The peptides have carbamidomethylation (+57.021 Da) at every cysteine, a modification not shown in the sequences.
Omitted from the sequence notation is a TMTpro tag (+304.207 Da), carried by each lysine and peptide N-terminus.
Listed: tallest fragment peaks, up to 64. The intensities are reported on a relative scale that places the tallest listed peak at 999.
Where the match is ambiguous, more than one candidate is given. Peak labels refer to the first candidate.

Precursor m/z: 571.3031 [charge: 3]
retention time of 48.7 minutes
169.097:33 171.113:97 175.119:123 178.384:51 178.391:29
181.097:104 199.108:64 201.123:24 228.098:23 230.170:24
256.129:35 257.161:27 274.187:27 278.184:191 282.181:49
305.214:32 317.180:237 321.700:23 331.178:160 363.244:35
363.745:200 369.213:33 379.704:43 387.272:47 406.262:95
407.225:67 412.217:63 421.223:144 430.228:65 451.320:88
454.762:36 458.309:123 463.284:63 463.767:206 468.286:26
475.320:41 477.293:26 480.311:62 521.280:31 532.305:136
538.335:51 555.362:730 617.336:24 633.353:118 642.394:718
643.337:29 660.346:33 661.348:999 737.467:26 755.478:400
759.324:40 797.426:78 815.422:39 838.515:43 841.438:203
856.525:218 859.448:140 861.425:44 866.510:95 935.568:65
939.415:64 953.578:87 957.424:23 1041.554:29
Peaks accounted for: 175.119 [y1] | 274.187 [y2] | 387.272 [y3] | 458.309 [y4] | 555.362 [y5] | 278.184 [y5 2+] | 642.394 [y6] | 321.700 [y6 2+] | 755.478 [y7] | 856.525 [y8] | 953.578 [y9] | 477.293 [y9 2+] | 406.262 [b1] | 463.284 [b2] | 759.324 [b4] | 957.424 [b6] | 257.161 [y2-NH3] | 538.335 [y5-NH3] | 737.467 [y7-H2O] | 838.515 [y8-H2O] | 935.568 [y9-H2O] | 468.286 [y9-H2O 2+] | 532.305 [b3-H3PO4] | 661.348 [b4-H3PO4] | 859.448 [b6-H3PO4] | 939.415 [b6-H2O] | 169.097 [int PA] | 171.113 [int PT-CO] | 181.097 [int PT-H2O] | 199.108 [int PT] | 201.123 [int LS] | 256.129 [int SPA] | 282.181 [int PAL] | 369.213 [int LSPA] | 305.214 [intact tag]
Best match: TGS(ph)EPTLSPALVR - very high
Molecular formula: C65[13C]7H124N17[15N]2O26P
Precursor mass error: -0.2 ppm
Intensity explained: 68%
Backbone bonds with an ion: 11 of 12
Taxon: Mus musculus
Observed mass: 1710.887 Da
Stretches of unproven order: S3-E4

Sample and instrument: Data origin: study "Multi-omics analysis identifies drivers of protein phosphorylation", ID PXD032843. Organism: Mus musculus. Sample conditions: strain: Collaborative Cross strains (mixed in multiplex); material: kidney; treatment: fasted 6 hours; extract: Fe-NTA phosphopeptide enrichment; multiplexed samples: male and female mice of 58 Collaborative Cross strains plus pooled reference. Enzyme: trypsin. MS/MS fragmentation: HCD.